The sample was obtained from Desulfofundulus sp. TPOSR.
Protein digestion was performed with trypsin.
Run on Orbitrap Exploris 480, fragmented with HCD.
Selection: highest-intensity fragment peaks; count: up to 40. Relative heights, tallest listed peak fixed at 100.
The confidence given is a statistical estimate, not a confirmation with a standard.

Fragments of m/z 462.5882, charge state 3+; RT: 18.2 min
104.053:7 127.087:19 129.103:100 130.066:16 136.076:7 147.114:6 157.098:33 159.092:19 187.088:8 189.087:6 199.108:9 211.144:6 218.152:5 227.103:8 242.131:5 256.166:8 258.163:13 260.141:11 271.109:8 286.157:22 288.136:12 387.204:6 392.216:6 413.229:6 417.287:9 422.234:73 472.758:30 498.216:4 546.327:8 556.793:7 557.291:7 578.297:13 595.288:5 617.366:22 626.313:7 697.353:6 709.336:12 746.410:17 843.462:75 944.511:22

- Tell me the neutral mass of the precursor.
  By the relation M = (m/z − 1.00728) × 3, M is 1384.743 Da.

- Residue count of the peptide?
  Peptide length = 13 residues.

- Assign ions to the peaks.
  147.114 (y1); 218.152 (y2); 417.287 (y4); 546.327 (y5); 617.366 (y6); 746.410 (y7); 843.462 (y8); 422.234 (y8++); 944.511 (y9); 472.758 (y9++); 157.098 (b2); 256.166 (b3); 413.229 (y8-H2O++); 556.793 (y10-H2O++); 557.291 (y10-NH3++); 129.103 (a2); 199.108 (int TP); 227.103 (int PE); 258.163 (int VW-CO); 260.141 (int WT-CO); 286.157 (int VW); 288.136 (int WT); 387.204 (int VWT); 159.092 (W immonium)

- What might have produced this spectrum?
  GVVWTPEAEAKAK
Confidence in the match: 99%
Runners-up: none

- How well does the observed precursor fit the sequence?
  The mass error is +5.6 ppm, as the calculated m/z is 462.5856.

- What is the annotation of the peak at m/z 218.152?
  What appears at m/z 218.152 is y2, namely the last 2 residues (AK), charge 1+.

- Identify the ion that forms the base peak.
  Peak at m/z 129.103, assigned a2: the first 2 residues (GV), charge 1+, minus CO.